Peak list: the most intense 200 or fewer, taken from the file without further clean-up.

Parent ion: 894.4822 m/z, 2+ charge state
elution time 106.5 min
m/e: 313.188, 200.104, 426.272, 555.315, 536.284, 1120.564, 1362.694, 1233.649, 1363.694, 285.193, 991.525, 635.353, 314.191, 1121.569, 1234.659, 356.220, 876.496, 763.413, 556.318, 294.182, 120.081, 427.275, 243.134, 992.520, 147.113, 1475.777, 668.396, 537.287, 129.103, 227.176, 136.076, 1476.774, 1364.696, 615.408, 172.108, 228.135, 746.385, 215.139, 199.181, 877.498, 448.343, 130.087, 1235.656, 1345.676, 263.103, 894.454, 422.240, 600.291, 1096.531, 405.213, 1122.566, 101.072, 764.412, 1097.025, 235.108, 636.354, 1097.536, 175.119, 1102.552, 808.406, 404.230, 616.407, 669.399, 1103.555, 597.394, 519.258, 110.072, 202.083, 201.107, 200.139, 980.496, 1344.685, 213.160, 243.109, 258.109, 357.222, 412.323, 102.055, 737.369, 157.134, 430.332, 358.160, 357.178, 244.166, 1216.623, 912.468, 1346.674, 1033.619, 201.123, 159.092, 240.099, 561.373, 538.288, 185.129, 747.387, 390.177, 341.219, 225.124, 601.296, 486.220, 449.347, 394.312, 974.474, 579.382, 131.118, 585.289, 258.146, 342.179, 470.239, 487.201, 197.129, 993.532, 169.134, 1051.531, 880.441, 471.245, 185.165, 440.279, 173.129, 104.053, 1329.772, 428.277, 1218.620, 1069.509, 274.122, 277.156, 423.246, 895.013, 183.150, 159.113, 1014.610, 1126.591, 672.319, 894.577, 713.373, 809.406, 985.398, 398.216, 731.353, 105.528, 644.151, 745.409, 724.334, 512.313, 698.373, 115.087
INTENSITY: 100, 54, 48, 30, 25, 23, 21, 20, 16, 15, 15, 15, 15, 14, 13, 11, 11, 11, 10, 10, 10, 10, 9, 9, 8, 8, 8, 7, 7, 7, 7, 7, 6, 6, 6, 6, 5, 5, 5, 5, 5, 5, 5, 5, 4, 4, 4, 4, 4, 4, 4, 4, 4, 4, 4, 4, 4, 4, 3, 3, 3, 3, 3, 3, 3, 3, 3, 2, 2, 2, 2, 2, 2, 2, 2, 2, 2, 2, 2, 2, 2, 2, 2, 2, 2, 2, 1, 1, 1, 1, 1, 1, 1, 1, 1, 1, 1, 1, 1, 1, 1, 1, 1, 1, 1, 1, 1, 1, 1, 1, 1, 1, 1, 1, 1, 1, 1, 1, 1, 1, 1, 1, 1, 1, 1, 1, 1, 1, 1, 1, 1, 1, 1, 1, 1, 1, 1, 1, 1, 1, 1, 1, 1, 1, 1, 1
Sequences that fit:
  [Carbamyl]-GVLLEIEDLQVNQFK (confidence 0.99)
Cleavages seen: 13 of 14 | From protein: Ras GTPase-activating-like protein IQGAP1 (IQGAP1, P46940) | Residues: 1572-1586 | Protein's organism: Homo sapiens | Stretches of unproven order: G1-V2
Fragment annotation: 101.07: immonium Q, 102.06: immonium E, 120.08: immonium F, 129.10: y1-H2O, 130.09: y1-NH3, 147.11: y1, 172.11: a2, 185.17: internal VL-CO, 199.18: internal LL-CO, 200.10: b2, 200.14: internal QV-CO, 201.11: b2 iso1, 213.16: internal VL, 215.14: internal LE-CO, 225.12: internal LE-H2O, 227.18: internal LL, 228.14: internal QV, 243.11: internal NQ, 243.13: internal LE, 277.16: y2-NH3, 285.19: a3, 294.18: y2, 313.19: b3, 314.19: b3 iso1, 341.22: internal LQV, 342.18: internal QVN, 356.22: internal LLE, 357.18: internal DLQ, 357.22: internal LLE iso1, 358.16: internal IED, 390.18: internal NQF, 404.23: y3-H2O, 405.21: y3-NH3, 422.24: y3, 423.25: y3 iso1, 426.27: b4, 427.28: b4 iso1, 428.28: b4 iso2, 470.24: internal QVNQ, 471.25: internal IEDL, 486.22: internal EDLQ, 487.20: internal EIED, 519.26: y4-NH3, 536.28: y4, 537.29: y4 iso1, 538.29: y4 iso2, 555.32: b5, 556.32: b5 iso1, 635.35: y5, 636.35: y5 iso1, 668.40: b6, 669.40: b6 iso1, 746.39: y6-NH3, 747.39: y6-NH3 iso1, 763.41: y6, 764.41: y6 iso1, 876.50: y7, 877.50: y7 iso1, 912.47: b8, 991.53: y8, 992.52: y8 iso1, 993.53: y8 iso2, 1102.55: y9-H2O, 1103.56: y9-H2O iso1, 1120.56: y9, 1121.57: y9 iso1, 1122.57: y9 iso2, 1216.62: y10-NH3, 1233.65: y10, 1234.66: y10 iso1, 1235.66: y10 iso2, 1344.69: y11-H2O, 1345.68: y11-NH3, 1346.67: y11-NH3 iso1, 1362.69: y11, 1363.69: y11 iso1, 1364.70: y11 iso2, 1475.78: y12, 1476.77: y12 iso1

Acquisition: The sample is from Homo sapiens. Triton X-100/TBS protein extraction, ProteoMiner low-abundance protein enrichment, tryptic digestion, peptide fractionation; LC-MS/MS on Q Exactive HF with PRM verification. Sample conditions: material: kidney tissue; method: LC-MS/MS, Q Exactive HF. Enzyme used for proteolysis: trypsin. Dissociation method: HCD.